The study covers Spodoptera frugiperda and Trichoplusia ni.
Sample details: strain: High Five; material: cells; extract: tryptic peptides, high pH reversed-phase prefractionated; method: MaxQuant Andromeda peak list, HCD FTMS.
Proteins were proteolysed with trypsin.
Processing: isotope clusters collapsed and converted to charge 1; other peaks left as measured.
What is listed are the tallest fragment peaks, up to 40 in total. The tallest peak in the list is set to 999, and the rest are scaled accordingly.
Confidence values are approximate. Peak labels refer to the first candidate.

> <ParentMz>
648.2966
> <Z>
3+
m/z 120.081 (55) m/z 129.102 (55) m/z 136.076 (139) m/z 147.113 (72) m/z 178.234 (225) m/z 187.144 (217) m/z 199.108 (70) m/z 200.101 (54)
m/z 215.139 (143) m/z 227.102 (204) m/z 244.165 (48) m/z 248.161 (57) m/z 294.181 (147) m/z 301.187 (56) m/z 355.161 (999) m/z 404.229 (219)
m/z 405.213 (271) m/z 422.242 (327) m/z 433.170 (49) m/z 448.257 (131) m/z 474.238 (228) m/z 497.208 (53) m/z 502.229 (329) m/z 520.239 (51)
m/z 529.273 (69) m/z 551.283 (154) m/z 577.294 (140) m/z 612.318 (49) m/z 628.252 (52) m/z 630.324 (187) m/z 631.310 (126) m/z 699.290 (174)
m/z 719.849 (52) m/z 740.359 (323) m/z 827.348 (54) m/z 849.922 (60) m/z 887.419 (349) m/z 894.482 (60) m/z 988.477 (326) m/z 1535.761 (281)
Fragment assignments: 147.113 [y1+ +K]; 244.165 [y2+ +P]; 301.187 [y3+ +G]; 448.257 [y4+ +F]; 577.294 [y5+ +E]; 740.359 [y6+ +Y]; 887.419 [y7+ +F]; 988.477 [y8+ +T]; 497.208 [b5+]; 628.252 [b6+ +M]; 699.290 [b7+ +A]; 827.348 [b8+ +Q]; 129.102 [y1-H2O+]; 120.081 [imm(F)]; 136.076 [imm(Y)]
Peptide: SAHNSMAQQTFYEFGPK, probability 0.99
Calculated monoisotopic mass: 1941.8679 Da | Precursor error: +0.0 ppm | Share of listed intensity explained: 30% | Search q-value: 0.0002 | From protein: Ubiquitin carboxyl-terminal hydrolase (LOC113496165, A0A7E5VS59) | Position in protein: 137-153 | Precursor neutral mass: 1941.868 Da